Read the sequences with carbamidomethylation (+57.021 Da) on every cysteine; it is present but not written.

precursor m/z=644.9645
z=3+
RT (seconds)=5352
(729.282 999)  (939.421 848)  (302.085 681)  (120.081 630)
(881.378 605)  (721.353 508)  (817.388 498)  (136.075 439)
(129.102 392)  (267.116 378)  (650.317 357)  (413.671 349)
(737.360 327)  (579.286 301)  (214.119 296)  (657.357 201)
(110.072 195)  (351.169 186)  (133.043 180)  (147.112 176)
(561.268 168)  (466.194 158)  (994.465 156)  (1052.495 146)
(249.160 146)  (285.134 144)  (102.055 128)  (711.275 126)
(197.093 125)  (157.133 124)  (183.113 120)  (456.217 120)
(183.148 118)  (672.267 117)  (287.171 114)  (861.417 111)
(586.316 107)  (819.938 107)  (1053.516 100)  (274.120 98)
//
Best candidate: HFEEEGPILCAALDGM(+15.99)K
Match confidence: 99%
Also possible: none
Modified residues: oxidation on M16
Monoisotopic mass: 1931.8757 Da
Intensity explained: 71%
Backbone bonds with an ion: 12 of 16
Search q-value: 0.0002
Precursor neutral mass: 1931.872 Da
Residues the ladder does not order: H1-F2, G15-M16
Fragment annotation: y1 at 147.112; y3 at 351.169; y4 at 466.194; y5 at 579.286; y6 at 650.317; y7 at 721.353; y8 at 881.378; y9 at 994.465; b2 at 285.134; b5 at 672.267; b6 at 729.282; b7++ at 413.671; b8 at 939.421; b9 at 1052.495; y1-H2O at 129.102; y3-CH4SO at 287.171; y5-H2O at 561.268; y6-CH4SO at 586.316; y7-CH4SO at 657.357; y8-CH4SO at 817.388; b6-H2O at 711.275; internal LC at 274.120; E immonium at 102.055; H immonium at 110.072; F immonium at 120.081; C(cam) immonium at 133.043

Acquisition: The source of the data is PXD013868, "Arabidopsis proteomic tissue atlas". This one is from Arabidopsis thaliana. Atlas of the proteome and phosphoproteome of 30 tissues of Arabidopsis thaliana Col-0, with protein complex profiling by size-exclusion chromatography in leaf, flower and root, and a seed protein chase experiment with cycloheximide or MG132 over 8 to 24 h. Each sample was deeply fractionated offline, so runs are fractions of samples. Experimental condition: strain: Columbia-0; genotype: wild type. The protein sample was treated with trypsin for digestion. The measurements used Q Exactive HF as the mass spectrometer and HCD for fragmentation.